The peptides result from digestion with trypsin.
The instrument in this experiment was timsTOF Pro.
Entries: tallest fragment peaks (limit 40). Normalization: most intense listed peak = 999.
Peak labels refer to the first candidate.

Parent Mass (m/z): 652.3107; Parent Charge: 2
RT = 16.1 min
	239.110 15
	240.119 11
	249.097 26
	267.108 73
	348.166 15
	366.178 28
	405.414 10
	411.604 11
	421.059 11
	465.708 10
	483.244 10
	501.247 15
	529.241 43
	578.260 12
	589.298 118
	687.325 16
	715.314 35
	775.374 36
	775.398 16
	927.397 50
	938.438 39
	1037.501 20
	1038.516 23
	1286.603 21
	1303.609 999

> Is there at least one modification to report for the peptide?
No, nothing to report.

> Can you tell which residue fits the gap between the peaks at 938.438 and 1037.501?
It works out to 99.063, which fits valine (V) (residue mass 99.068).

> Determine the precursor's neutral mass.
Computed: 1302.607 Da. Method: (m/z − 1.00728) × 2.

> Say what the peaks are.
1303.609  precursor
589.298  y5
267.108  b2
927.397  b7
529.241  b4
938.438  y7
775.374  y6
715.314  b5
366.178  b3
249.097  b2-H2O
1037.501  y8
687.325  a5
348.166  b3-H2O
501.247  a4
239.110  a2
578.260  internal EVYW

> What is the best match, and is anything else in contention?
HEVYWPDMVK
Assignment confidence: very high, 99%
Also possible: none

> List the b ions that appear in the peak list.
b2, b3, b4, b5 and b7.